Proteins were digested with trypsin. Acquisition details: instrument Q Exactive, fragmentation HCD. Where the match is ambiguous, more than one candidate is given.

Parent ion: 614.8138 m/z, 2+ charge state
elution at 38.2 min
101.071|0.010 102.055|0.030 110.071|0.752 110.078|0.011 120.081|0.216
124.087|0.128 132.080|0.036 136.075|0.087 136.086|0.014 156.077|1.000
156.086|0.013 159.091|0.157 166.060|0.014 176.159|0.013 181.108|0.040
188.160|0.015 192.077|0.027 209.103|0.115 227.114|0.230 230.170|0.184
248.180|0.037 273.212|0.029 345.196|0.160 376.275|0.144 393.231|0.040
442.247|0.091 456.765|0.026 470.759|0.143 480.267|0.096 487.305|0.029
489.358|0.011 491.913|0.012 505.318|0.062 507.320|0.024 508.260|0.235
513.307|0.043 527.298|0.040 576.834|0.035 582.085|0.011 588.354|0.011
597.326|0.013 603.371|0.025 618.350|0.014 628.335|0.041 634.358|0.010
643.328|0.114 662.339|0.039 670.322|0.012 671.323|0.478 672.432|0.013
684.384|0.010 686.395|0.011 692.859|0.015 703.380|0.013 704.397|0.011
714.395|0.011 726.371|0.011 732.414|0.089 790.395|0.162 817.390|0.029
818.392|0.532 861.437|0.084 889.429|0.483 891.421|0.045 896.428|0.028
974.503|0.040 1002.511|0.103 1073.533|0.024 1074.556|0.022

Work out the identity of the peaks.
y1	156.08
y2	227.11
b1	345.20
b2	508.26
b3	671.32
b4	818.39
b5	889.43
b6	1002.51
y2-H2O	209.10
a2	480.27
a3	643.33
a4	790.40
a5	861.44
imm. H	110.07
imm. F	120.08
imm. Y	136.08
cleaved tag	230.17

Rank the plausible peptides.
{"(+229.16)-DYYFALAH": "99%"}